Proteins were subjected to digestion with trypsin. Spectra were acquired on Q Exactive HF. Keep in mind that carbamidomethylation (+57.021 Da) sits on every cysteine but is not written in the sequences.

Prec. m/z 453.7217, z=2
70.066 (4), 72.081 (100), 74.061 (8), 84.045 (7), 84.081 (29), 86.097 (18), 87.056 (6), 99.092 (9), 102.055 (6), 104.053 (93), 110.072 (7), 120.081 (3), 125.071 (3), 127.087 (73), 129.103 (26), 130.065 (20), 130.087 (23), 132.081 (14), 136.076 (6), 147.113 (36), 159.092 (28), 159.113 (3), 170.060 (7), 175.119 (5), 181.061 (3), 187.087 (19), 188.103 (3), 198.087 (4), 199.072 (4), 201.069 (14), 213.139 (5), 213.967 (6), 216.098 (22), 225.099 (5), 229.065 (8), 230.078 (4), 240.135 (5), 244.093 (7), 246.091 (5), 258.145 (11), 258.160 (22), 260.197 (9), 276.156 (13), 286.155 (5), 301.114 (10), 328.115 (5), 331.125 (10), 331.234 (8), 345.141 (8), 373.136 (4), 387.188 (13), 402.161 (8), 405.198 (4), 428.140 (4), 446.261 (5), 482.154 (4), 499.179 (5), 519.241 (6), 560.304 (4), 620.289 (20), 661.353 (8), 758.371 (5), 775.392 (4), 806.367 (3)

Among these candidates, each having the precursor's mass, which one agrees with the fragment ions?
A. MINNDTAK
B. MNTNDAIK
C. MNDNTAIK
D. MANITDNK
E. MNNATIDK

B fits best. b and y ions matched in the spectrum: 2 for A, 8 for B, 6 for C, 2 for D and 4 for E.

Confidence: 99%
Identified fragments: immonium M at 104.053; y1 at 147.113; immonium K-NH3 at 84.081; y1-H2O at 129.103; y1-NH3 at 130.087; immonium L/I at 86.097; int. NDA at 301.114; int. TND at 331.125; y2 at 260.197; int. TNDA at 402.161; immonium T at 74.061; y3 at 331.234; y6 at 661.353; b2-NH3 at 229.065; immonium N at 87.056; b2 at 246.091; y7-NH3 at 758.371; y4 at 446.261; y7 at 775.392; y5 at 560.304